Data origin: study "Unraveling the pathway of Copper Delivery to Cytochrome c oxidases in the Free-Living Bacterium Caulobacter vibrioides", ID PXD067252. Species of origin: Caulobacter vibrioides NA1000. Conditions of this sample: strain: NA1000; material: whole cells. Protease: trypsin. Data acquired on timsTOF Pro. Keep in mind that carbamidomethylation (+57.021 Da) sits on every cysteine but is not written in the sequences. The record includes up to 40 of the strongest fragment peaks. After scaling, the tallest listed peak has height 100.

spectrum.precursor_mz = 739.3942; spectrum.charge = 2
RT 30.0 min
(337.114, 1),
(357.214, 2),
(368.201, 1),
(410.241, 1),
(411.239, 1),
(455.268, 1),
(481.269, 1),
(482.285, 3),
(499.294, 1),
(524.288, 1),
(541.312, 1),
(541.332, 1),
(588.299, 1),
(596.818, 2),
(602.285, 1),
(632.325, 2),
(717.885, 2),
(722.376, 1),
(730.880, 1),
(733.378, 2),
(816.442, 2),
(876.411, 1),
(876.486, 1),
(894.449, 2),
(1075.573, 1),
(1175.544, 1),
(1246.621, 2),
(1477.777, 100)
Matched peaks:
ion	m/z
y_7	816.442
y_11++	596.818
y_12++	632.325
b_4	357.214
b_6	499.294
b_8	733.378
b_11	1075.573
y_4-H2O	541.312
y_11-NH3++	588.299
y_12-NH3	1246.621
b_5-H2O	410.241
b_6-H2O	481.269
precursor-NH3++	730.880
Suggested sequence: TIAAAAYAADRLDR (high)
PTMs: none
Molecular formula: C63H104N20O21
Monoisotopic mass: 1476.7685 Da
Error: +3.6 ppm
Cleavages seen: 7 of 13
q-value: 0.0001
Species: Caulobacter vibrioides
Order not fixed by the main ion series: T1-I2, A9-R11, L12-R14